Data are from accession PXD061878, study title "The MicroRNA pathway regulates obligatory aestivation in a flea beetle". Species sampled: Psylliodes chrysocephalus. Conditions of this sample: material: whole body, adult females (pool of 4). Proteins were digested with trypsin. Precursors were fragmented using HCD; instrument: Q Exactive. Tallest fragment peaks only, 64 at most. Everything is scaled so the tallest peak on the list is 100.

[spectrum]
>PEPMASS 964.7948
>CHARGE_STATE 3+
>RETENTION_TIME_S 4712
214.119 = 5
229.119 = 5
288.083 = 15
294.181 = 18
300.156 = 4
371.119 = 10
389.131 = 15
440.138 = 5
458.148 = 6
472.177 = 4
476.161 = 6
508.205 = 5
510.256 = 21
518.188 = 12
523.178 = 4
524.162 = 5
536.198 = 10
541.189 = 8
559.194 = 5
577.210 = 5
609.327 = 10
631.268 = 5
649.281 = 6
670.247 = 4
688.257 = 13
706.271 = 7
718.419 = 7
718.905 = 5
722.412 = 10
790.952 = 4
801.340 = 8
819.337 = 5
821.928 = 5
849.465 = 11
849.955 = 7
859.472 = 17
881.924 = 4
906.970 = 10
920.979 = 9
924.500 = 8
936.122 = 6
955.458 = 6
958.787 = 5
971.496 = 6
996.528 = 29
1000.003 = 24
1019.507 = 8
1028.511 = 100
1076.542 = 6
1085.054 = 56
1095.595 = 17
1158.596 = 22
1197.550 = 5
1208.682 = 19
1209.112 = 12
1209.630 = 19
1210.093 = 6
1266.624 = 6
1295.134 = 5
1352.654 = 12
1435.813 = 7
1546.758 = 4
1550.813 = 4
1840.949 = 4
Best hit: STN[Deamidated]GDTFLGGEDFDNILVHHLVSEFK
ID confidence: secure
Could also be: n/a
Monoisotopic mass: 2891.3614 Da
Matched intensity: 71%
Cleavages seen: 21 of 25
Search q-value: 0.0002
Observed mass: 2891.363 Da
Identified fragments: 288.083 int N[Deamidated]GD, 294.181 y2+, 389.131 int TN[Deamidated]GD, 458.148 b5-H2O+, 476.161 b5+, 510.256 y4+, 559.194 b6-H2O+, 577.210 b6+, 609.327 y5+, 706.271 b7-H2O+, 718.419 y12++, 722.412 y6+, 849.465 y14++, 859.472 y7+, 906.970 y15++, 958.787 p-H2O+++, 971.496 y16++, 996.528 y8+, 1000.003 y17++, 1019.507 y18-H2O++, 1028.511 y18++, 1076.542 y19-NH3++, 1085.054 y19++, 1095.595 y9+, 1158.596 y20++, 1208.682 y10+, 1209.112 y21++, 1266.624 y22++, 1295.134 y23++, 1352.654 y24++, 1435.813 y12+, 1550.813 y13+